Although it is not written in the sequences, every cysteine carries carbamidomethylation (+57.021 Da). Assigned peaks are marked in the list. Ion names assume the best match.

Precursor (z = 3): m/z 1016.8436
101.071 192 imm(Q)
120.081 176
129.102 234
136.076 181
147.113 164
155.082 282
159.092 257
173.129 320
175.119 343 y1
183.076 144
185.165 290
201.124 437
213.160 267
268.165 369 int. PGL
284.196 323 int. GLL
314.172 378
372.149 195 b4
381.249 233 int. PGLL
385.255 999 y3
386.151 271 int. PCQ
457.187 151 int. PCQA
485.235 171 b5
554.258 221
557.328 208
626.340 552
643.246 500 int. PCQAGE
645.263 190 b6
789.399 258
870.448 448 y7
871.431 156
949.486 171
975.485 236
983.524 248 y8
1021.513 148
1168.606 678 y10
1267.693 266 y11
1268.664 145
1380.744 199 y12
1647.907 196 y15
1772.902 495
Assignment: DAQGLCIPCQAGEPGLLVGQINQQDPLR as its M+1 isotope
Posterior probability: 90%
Chemical formula: C128H211N39O43S2; Monoisotopic mass: 3046.4964 Da; Explained intensity: 51%; Source protein: Long-chain fatty acid transport protein 1 (SLC27A1, Q6PCB7); Location: 434-461; Residues the ladder does not order: D1-G4, I7-E13, P14-L16, G19-Q20, N22-D25, P26-L27

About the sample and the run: Source organism: Homo sapiens. Conditions of this sample: material: colon tissue; method: LC-MS/MS, Q Exactive HF. Proteins were digested with trypsin. Peptide fragmentation: HCD.